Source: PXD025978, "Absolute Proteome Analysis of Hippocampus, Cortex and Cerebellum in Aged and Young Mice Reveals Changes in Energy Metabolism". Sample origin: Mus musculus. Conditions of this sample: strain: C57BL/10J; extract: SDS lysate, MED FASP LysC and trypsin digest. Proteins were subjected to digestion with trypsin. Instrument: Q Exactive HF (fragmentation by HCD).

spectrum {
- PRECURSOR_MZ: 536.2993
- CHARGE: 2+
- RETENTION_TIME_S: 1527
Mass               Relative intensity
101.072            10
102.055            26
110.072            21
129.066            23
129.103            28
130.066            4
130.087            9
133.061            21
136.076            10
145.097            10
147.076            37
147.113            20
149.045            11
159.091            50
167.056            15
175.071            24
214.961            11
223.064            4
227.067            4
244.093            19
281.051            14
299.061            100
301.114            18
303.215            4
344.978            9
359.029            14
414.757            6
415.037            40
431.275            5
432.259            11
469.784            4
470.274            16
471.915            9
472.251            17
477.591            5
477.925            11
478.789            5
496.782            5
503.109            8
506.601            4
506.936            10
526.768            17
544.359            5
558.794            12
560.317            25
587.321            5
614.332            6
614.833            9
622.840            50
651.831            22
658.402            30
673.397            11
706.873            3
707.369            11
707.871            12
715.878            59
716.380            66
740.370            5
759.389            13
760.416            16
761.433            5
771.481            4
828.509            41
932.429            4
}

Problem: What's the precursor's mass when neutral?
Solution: 1070.584 Da, calculated as (m/z − 1.00728) × 2.

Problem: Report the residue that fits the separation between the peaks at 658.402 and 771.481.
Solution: The spacing of 113.079 matches leucine or isoleucine (L/I), whose residue mass is 113.084.

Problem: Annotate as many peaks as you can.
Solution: y1 = 147.11 | y3 = 431.28 | y4 = 544.36 | y5 = 658.40 | y6 = 771.48 | y7 = 828.51 | y7++ = 414.76 | y8++ = 478.79 | b2 = 244.09 | b3 = 301.11 | y1-H2O = 129.10 | y1-NH3 = 130.09 | y8-NH3++ = 470.27 | b2-NH3 = 227.07 | immonium Q = 101.07

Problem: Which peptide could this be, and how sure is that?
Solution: DQGINIRQK
Posterior probability: 98%
Likely interfering peptide: SSWARQESLQERK, charge 3, m/z 535.61; its peaks: b2 = 175.07 | y2 = 303.22 | y3 = 432.26 | y4 = 560.32 | y5 = 673.40 | b8 = 932.43